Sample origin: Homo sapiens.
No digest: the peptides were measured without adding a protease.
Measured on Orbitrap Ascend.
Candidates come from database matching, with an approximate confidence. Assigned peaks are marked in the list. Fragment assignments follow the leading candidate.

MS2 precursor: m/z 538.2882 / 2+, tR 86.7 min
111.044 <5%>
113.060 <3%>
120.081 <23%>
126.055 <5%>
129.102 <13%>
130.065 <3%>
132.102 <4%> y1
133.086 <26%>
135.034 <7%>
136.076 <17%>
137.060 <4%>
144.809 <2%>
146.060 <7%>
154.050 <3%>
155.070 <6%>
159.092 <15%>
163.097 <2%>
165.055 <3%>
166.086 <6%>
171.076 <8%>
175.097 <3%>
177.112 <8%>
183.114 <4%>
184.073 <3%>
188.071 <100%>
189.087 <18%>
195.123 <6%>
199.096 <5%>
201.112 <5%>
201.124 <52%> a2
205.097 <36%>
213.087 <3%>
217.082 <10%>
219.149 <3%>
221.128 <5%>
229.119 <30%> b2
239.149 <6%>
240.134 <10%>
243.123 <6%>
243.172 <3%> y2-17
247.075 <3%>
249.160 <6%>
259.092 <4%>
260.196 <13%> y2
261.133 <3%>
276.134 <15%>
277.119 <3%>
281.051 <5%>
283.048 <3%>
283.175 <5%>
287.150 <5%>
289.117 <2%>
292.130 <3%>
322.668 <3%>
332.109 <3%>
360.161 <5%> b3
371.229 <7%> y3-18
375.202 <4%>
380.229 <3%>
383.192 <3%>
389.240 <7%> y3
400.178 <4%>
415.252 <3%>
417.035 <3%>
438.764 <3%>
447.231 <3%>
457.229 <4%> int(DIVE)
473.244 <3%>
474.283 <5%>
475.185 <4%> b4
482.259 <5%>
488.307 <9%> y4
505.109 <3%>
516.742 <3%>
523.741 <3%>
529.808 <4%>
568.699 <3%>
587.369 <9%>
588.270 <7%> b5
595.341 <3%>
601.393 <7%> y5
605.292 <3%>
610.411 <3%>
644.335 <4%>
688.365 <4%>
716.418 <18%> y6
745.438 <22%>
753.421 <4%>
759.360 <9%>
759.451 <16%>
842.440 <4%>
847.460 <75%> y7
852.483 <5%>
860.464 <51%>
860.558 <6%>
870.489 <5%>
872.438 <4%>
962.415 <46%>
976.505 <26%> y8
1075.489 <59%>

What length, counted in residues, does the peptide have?
9 residues long.

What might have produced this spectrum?
VEMDIVEKL (very high, 99%)
Apparently also in the isolation window: SEDGTLRLW (2+), giving y1 205.10, b2 217.08, b3 332.11, y3 474.28, y4 587.37, y6 745.44, b7 759.36, y7 860.46